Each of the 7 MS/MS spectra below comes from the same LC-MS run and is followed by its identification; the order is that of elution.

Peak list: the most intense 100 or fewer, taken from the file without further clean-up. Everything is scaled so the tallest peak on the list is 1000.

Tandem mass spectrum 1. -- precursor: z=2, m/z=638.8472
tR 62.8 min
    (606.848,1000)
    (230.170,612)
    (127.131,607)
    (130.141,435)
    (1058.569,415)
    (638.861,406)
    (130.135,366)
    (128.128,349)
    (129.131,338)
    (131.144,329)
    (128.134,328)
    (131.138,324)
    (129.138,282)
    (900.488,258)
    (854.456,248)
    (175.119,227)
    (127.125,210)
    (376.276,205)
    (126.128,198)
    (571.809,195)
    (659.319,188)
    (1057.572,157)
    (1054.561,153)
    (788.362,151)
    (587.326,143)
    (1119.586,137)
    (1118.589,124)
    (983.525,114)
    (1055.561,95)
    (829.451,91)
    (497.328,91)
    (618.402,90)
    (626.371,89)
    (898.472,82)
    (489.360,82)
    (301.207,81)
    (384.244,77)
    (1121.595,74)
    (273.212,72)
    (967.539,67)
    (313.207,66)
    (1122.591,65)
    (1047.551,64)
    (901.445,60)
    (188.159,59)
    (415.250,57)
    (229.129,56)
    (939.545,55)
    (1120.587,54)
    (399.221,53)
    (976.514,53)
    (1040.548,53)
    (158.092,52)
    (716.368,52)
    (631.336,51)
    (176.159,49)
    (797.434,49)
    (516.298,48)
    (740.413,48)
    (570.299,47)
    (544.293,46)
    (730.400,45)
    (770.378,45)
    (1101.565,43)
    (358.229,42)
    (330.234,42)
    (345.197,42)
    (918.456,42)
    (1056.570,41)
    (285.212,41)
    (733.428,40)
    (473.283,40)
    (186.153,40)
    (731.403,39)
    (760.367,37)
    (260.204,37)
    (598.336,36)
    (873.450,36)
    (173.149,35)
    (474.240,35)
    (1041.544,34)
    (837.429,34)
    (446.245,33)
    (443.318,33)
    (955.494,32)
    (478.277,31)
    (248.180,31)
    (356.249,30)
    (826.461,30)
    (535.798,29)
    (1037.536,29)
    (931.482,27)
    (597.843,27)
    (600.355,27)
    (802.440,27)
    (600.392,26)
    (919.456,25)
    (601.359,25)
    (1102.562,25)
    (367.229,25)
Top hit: [TMT6plex]-M[Oxidation]ALENGGLAR
Estimated confidence: near certain
Chemical formula: C50[13C]4H94N15[15N]O17S | Monoisotopic mass: 1275.6808 Da | Bonds covered: 7 of 9
Peak assignments:
reporter: 126.13
reporter: 127.13
reporter: 127.13
reporter: 128.13
reporter: 128.13
reporter: 129.13
reporter: 129.14
reporter: 130.14
reporter: 130.14
reporter: 131.14
reporter: 131.14
y1-NH3: 158.09
y1: 175.12
y2-NH3: 229.13
whole tag: 230.17
b2-CH4SO: 384.24
y5: 473.28
b3-CH4SO: 497.33
y6-NH3: 570.30
y6: 587.33
precursor-CH4SO++: 606.85
b4-CH4SO: 626.37
y7: 716.37
b5-CH4SO: 740.41
b6-CH4SO: 797.43
y8: 829.45
b7-CH4SO: 854.46
y9: 900.49
b7: 918.46
b7 iso1: 919.46
b8-CH4SO: 967.54
Further peaks fit a co-eluting peptide: [TMT6plex]-ANEDELK[TMT6plex], 2+, precursor 638.86. Ions: y1 376.28, b2 415.25, y2 489.36, b3 544.29, y3 618.40, b4 659.32, y4 733.43, b5 788.36, b6 901.45, y6 976.51

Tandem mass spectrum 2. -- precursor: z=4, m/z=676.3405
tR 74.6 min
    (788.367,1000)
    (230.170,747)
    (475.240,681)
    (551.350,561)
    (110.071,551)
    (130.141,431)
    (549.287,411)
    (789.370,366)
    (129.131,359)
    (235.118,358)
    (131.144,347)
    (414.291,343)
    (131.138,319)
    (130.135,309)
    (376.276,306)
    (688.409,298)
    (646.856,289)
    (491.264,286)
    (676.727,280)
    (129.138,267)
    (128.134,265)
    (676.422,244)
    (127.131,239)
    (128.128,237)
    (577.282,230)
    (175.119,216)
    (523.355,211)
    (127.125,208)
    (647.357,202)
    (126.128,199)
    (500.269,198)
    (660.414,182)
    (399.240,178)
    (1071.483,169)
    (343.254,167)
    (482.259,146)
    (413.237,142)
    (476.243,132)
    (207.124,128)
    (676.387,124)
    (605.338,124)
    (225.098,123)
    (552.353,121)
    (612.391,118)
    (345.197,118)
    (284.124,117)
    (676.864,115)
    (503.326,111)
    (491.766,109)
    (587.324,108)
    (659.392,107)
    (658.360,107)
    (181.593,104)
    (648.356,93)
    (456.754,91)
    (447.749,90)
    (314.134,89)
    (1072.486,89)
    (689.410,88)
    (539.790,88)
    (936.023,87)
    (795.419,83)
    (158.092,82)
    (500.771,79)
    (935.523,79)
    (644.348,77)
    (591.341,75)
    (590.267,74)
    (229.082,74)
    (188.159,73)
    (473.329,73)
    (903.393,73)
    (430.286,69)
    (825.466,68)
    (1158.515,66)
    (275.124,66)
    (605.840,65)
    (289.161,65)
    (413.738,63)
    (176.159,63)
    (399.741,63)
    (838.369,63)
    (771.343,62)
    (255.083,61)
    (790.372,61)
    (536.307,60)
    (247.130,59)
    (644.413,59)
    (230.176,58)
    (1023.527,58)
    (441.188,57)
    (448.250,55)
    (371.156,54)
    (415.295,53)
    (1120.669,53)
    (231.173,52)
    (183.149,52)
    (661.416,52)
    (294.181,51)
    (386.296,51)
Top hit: [TMT6plex]-LAHHHSSPLTPHSPADPTDWGGR
Estimated confidence: near certain
Chemical formula: C116[13C]4H177N36[15N]O35 | Monoisotopic mass: 2701.3312 Da | Bonds covered: 16 of 22
Peak assignments:
Imm-H: 110.07
reporter: 126.13
reporter: 127.13
reporter: 127.13
reporter: 128.13
reporter: 128.13
reporter: 129.13
reporter: 129.14
reporter: 130.14
reporter: 130.14
reporter: 131.14
reporter: 131.14
y1-NH3: 158.09
y1: 175.12
internal PH-CO: 207.12
internal HS: 225.10
whole tag: 230.17
whole tag iso1: 231.17
internal PH: 235.12
internal HH-CO: 247.13
internal HH: 275.12
internal PAD: 284.12
y3: 289.16
internal DPT: 314.13
b1: 343.25
internal SPAD: 371.16
a2: 386.30
b5++: 413.24
b5++ iso1: 413.74
b2: 414.29
b2 iso1: 415.30
b6-H2O++: 447.75
b6-H2O++ iso1: 448.25
b6++: 456.75
y4: 475.24
y4 iso1: 476.24
b7-H2O++: 491.26
b7-H2O++ iso1: 491.77
b7++: 500.27
b7++ iso1: 500.77
a3: 523.36
b8-H2O++: 539.79
b3: 551.35
b3 iso1: 552.35
y5: 590.27
b9++: 605.34
b9++ iso1: 605.84
b10-H2O++: 646.86
b10-H2O++ iso1: 647.36
a4: 660.41
a4 iso1: 661.42
b4: 688.41
b4 iso1: 689.41
y7-NH3: 771.34
y7: 788.37
y7 iso1: 789.37
y7 iso2: 790.37
b5: 825.47
y8: 903.39
y10: 1071.48
y10 iso1: 1072.49
y11: 1158.52

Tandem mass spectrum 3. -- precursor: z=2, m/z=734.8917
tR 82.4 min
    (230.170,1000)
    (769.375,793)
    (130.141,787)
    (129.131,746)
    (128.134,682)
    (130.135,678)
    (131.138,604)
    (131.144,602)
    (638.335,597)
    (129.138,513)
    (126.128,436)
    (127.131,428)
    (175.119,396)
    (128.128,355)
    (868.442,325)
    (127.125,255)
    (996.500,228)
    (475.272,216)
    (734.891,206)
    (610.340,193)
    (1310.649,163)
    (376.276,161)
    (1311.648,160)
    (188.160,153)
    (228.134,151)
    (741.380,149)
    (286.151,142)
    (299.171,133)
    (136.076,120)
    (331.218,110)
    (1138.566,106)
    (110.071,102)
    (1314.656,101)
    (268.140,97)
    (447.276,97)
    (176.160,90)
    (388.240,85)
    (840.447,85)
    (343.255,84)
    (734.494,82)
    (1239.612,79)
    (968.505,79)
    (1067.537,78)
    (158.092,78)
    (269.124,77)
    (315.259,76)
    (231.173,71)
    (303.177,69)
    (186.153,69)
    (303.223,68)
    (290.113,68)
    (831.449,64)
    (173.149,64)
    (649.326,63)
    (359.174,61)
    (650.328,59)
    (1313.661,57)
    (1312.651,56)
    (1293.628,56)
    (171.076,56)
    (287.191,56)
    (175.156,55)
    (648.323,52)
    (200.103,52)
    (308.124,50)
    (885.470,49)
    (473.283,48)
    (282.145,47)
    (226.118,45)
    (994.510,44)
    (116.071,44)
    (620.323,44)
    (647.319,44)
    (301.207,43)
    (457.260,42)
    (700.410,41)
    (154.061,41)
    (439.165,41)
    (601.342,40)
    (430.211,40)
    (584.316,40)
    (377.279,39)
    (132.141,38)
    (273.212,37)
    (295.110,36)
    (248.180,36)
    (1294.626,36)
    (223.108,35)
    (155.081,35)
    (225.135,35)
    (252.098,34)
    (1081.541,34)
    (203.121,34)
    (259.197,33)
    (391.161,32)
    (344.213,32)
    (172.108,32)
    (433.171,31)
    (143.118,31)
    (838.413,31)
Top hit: [TMT6plex]-TGSYMVQAVQR
Estimated confidence: near certain
Chemical formula: C60[13C]4H106N17[15N]O19S | Monoisotopic mass: 1467.7707 Da | Bonds covered: 10 of 10
Peak assignments:
reporter: 126.13
reporter: 127.13
reporter: 127.13
reporter: 128.13
reporter: 128.13
reporter: 129.13
reporter: 129.14
reporter: 130.14
reporter: 130.14
reporter: 131.14
reporter: 131.14
reporter iso1: 132.14
Imm-Y: 136.08
y1-NH3: 158.09
internal QA-CO: 172.11
y1: 175.12
internal QA: 200.10
internal VQ: 228.13
whole tag: 230.17
whole tag iso1: 231.17
y2-NH3: 286.15
internal GSY-H2O: 290.11
internal YM: 295.11
internal VQA: 299.17
y2: 303.18
a1: 303.22
internal GSY: 308.12
b1: 331.22
internal MVQ: 359.17
b2: 388.24
internal MVQA: 430.21
internal GSYM: 439.17
a3: 447.28
b3-H2O: 457.26
y4: 473.28
b3: 475.27
y5-NH3: 584.32
y5: 601.34
a4: 610.34
b4-H2O: 620.32
b4: 638.34
y6: 700.41
precursor++: 734.89
a5: 741.38
b5: 769.38
y7: 831.45
a6: 840.45
b6: 868.44
a7: 968.51
y8: 994.51
b7: 996.50
b8: 1067.54
y9: 1081.54
y10: 1138.57

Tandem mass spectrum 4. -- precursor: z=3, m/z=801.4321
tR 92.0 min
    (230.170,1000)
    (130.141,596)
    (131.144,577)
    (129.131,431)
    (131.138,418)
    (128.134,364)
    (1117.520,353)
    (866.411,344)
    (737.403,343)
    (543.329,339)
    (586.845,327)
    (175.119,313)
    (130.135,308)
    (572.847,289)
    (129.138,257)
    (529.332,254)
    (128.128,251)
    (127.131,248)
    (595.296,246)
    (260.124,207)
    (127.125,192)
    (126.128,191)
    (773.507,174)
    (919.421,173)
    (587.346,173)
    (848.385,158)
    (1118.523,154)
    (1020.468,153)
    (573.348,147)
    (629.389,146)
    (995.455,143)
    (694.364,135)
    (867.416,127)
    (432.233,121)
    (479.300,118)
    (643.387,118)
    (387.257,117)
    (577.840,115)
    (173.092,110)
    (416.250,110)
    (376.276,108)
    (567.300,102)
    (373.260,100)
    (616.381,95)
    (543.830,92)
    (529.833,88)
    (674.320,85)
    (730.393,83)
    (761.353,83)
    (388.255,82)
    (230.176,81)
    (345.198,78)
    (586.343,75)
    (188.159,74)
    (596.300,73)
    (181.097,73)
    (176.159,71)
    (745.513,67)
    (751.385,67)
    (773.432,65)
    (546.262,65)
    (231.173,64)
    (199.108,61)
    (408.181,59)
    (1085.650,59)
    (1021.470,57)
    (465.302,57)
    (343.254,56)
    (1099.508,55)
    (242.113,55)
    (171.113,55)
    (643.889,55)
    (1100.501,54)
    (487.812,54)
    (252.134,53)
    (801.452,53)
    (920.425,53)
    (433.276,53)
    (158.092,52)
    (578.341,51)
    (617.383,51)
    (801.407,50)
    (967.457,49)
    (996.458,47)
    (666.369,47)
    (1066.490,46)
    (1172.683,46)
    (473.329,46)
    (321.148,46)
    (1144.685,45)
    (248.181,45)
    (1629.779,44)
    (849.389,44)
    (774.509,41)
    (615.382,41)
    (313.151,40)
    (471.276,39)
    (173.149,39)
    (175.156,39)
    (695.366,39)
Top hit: [TMT6plex]-WK[TMT6plex]PSQSLPTASSGAGAQDR
Estimated confidence: near certain
Chemical formula: C98[13C]8H170N28[15N]2O33 | Monoisotopic mass: 2401.2756 Da | Bonds covered: 13 of 18
Peak assignments:
reporter: 126.13
reporter: 127.13
reporter: 127.13
reporter: 128.13
reporter: 128.13
reporter: 129.13
reporter: 129.14
reporter: 130.14
reporter: 130.14
reporter: 131.14
reporter: 131.14
y1-NH3: 158.09
y1: 175.12
whole tag: 230.17
whole tag iso1: 231.17
internal TAS-H2O: 242.11
internal TAS: 260.12
internal PSQ: 313.15
b2++: 387.26
a1: 388.26
b1: 416.25
b4++: 479.30
b5++: 543.33
b5++ iso1: 543.83
y5: 546.26
b6-H2O++: 577.84
b6-H2O++ iso1: 578.34
b6++: 586.85
b6++ iso1: 587.35
b7++: 643.39
b7++ iso1: 643.89
y7: 674.32
a2: 745.51
y8: 761.35
b2: 773.51
b2 iso1: 774.51
y9: 848.39
y9 iso1: 849.39
y10: 919.42
y10 iso1: 920.43
y11: 1020.47
y11 iso1: 1021.47
b5: 1085.65
y12-H2O: 1099.51
y12: 1117.52
y12 iso1: 1118.52
a6: 1144.69
b6: 1172.68
y17: 1629.78

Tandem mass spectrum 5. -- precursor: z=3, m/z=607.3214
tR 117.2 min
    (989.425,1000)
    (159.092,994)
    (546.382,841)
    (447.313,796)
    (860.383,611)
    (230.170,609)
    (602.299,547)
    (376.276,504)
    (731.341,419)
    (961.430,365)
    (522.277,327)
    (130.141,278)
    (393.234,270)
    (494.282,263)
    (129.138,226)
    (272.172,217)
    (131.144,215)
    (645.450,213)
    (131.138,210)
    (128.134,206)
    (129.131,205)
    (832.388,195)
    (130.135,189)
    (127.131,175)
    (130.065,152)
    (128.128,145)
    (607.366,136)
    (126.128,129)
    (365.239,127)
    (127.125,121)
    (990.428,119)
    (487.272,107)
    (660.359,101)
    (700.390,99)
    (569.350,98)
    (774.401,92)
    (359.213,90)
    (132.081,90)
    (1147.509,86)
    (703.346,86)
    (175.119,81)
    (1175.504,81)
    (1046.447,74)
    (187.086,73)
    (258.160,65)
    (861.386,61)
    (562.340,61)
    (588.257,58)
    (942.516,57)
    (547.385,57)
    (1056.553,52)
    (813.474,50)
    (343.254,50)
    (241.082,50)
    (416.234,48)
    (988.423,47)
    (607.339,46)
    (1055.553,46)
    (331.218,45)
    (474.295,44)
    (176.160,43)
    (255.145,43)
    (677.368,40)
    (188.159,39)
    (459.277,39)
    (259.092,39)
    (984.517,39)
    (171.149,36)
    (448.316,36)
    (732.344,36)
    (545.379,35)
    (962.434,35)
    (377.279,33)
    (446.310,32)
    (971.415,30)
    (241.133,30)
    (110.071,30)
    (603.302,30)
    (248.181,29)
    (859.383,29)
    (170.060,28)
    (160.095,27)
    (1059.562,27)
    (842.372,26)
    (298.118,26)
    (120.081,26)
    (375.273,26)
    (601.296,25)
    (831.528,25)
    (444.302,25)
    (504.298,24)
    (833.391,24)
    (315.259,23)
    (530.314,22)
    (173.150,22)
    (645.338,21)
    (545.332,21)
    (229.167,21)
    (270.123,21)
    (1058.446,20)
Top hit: [TMT6plex]-EGADEEEWVVAK[TMT6plex]
Estimated confidence: near certain
Chemical formula: C75[13C]8H128N16[15N]2O27 | Monoisotopic mass: 1818.9405 Da | Bonds covered: 11 of 11 | From protein: EH domain containing 4 (EHD4, A0A4X1V093)
Peak assignments:
reporter: 126.13
reporter: 127.13
reporter: 127.13
reporter: 128.13
reporter: 128.13
reporter: 129.13
reporter: 129.14
reporter: 130.14
reporter: 130.14
reporter: 131.14
reporter: 131.14
Imm-W: 159.09
Imm-W iso1: 160.10
whole tag: 230.17
internal EE-H2O: 241.08
internal EE: 259.09
a1: 331.22
b1: 359.21
y1: 376.28
y1 iso1: 377.28
b2: 416.23
y2: 447.31
y2 iso1: 448.32
a3: 459.28
b3: 487.27
y3: 546.38
y3 iso1: 547.39
b4: 602.30
b4 iso1: 603.30
y4: 645.45
a5: 703.35
b5: 731.34
b5 iso1: 732.34
y5: 831.53
a6: 832.39
a6 iso1: 833.39
b6-H2O: 842.37
b6: 860.38
b6 iso1: 861.39
a7: 961.43
a7 iso1: 962.43
b7-H2O: 971.42
b7: 989.43
b7 iso1: 990.43
a8: 1147.51
b8: 1175.50
Further peaks fit a co-eluting peptide: [TMT6plex]-IMADNPSWDGEK[TMT6plex], 3+, precursor 607.65. Ions: b2 474.30, b3 545.33, y3 562.34, b4 660.36, y4 677.37, b5 774.40

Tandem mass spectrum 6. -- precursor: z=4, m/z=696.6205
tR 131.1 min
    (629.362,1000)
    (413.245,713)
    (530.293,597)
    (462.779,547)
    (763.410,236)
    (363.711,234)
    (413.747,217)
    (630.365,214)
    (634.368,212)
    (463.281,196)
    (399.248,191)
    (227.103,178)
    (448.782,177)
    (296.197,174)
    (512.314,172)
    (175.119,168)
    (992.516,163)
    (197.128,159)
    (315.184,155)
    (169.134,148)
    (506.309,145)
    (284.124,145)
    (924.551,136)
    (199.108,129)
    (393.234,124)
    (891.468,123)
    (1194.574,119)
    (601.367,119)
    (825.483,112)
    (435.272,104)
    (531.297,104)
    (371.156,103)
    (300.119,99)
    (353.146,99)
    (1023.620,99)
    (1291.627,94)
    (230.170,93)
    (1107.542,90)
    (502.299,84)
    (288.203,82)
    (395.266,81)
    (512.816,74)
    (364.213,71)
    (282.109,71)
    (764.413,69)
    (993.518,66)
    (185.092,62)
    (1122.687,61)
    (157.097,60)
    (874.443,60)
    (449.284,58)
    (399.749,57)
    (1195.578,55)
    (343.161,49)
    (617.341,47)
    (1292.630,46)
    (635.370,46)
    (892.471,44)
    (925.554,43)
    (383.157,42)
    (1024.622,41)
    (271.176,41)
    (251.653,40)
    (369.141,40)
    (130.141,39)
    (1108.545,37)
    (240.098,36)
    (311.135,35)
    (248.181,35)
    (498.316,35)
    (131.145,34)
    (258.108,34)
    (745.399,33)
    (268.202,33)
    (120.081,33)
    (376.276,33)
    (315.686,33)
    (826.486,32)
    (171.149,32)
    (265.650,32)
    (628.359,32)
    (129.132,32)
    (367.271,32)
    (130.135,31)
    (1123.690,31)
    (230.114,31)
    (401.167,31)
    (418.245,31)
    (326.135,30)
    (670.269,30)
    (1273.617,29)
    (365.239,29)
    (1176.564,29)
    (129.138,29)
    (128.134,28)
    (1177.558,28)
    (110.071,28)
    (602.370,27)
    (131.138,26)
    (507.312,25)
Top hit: [TMT6plex]-YHVPVVVVPEGSPSDTQEQAFLR
Estimated confidence: near certain
Chemical formula: C123[13C]4H196N31[15N]O38 | Monoisotopic mass: 2782.4493 Da | Bonds covered: 19 of 22
Peak assignments:
Imm-H: 110.07
Imm-F: 120.08
reporter: 128.13
reporter: 129.13
reporter: 129.14
reporter: 130.14
reporter: 130.14
reporter: 131.14
reporter: 131.15
internal SP-CO: 157.10
internal VP-CO: 169.13
y1: 175.12
internal SP: 185.09
internal VP: 197.13
internal PE-CO: 199.11
internal PE: 227.10
internal TQ: 230.11
whole tag: 230.17
internal QE-H2O: 240.10
internal QE: 258.11
b2++: 265.65
y2-NH3: 271.18
internal PSD-H2O: 282.11
internal PEG: 284.12
y2: 288.20
internal VPV: 296.20
internal PSD: 300.12
b3++: 315.18
b3++ iso1: 315.69
b4++: 363.71
b4++ iso1: 364.21
a1: 365.24
internal PEGS: 371.16
b1: 393.23
internal VPVV: 395.27
internal PSDT: 401.17
b5++: 413.25
b5++ iso1: 413.75
y3-NH3: 418.25
y3: 435.27
b6++: 462.78
b6++ iso1: 463.28
a2: 502.30
y4: 506.31
y4 iso1: 507.31
b7++: 512.31
b7++ iso1: 512.82
b2: 530.29
b2 iso1: 531.30
a3: 601.37
a3 iso1: 602.37
y5-NH3: 617.34
b3: 629.36
b3 iso1: 630.37
y5: 634.37
y5 iso1: 635.37
y6-H2O: 745.40
y6: 763.41
y6 iso1: 764.41
b5: 825.48
b5 iso1: 826.49
y7-NH3: 874.44
y7: 891.47
y7 iso1: 892.47
b6: 924.55
b6 iso1: 925.55
y8: 992.52
y8 iso1: 993.52
b7: 1023.62
b7 iso1: 1024.62
y9: 1107.54
y9 iso1: 1108.55
b8: 1122.69
b8 iso1: 1123.69
y10-H2O: 1176.56
y10-H2O iso1: 1177.56
y10: 1194.57
y10 iso1: 1195.58
y11-H2O: 1273.62
y11: 1291.63
y11 iso1: 1292.63

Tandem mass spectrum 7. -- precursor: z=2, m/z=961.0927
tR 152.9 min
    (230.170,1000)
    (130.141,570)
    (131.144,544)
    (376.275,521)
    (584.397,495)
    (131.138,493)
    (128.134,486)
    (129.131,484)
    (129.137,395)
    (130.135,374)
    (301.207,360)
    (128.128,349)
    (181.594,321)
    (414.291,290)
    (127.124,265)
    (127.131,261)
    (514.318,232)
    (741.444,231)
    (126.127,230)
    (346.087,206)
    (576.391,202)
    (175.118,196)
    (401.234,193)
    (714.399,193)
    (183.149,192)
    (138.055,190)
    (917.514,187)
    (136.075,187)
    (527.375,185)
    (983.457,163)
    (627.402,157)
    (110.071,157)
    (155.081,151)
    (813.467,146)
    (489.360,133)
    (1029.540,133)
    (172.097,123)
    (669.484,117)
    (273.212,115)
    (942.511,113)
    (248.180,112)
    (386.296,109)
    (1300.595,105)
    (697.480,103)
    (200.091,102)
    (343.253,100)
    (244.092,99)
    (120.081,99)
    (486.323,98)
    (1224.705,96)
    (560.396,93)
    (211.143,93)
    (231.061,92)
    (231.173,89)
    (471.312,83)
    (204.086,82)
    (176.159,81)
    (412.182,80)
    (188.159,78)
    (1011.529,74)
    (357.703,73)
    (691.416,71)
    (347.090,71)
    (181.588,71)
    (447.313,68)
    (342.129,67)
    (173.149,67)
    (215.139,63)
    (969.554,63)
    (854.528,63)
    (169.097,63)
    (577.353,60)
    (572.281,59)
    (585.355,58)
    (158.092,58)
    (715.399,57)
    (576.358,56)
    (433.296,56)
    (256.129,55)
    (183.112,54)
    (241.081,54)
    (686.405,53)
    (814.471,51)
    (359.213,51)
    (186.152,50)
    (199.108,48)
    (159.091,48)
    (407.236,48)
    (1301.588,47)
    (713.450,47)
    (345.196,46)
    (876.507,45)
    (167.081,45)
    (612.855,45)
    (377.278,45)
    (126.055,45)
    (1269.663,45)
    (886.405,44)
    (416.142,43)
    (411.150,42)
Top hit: [TMT6plex]-AILGLPPLPEDSIK[TMT6plex]
Estimated confidence: near certain
Chemical formula: C84[13C]8H155N17[15N]2O24 | Monoisotopic mass: 1920.1701 Da | Bonds covered: 10 of 13
Peak assignments:
reporter: 126.13
reporter: 127.12
reporter: 127.13
reporter: 128.13
reporter: 128.13
reporter: 129.13
reporter: 129.14
reporter: 130.14
reporter: 130.14
reporter: 131.14
reporter: 131.14
whole tag: 230.17
whole tag iso1: 231.17
a1: 273.21
b1: 301.21
internal PED: 342.13
y1: 376.28
y1 iso1: 377.28
a2: 386.30
b2: 414.29
y2: 489.36
b3: 527.38
y3: 576.39
b4: 584.40
y9++: 612.86
a5: 669.48
y4: 691.42
b5: 697.48
y6: 917.51
y9: 1224.71

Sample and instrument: Taxonomy: Sus scrofa domesticus. The study compares lung proteomes of control pigs and pigs that breathed hydrogen sulfide, using this as a test case for MS2, SPS-MS3 and real-time-search MS3 acquisition of TMT-labelled peptides. All conditions are pooled in one TMT 11-plex, so each run holds a mix of control and H2S samples and differs only in acquisition method. Lung proteins extracted by boiling in SDS/NP-40 lysis buffer, BCA and in-gel quantitation, TMT 11-plex labelling, peptide fractionation, Orbitrap LC-MS with MS2, SPS-MS3 or RTS-MS3 acquisition. Recorded for this sample: material: lung tissue; tmt mix: control and hydrogen sulfide inhalation lung samples; fraction: fraction 4. Digest: trypsin. MS/MS on Orbitrap Fusion Lumos, fragmentation by HCD.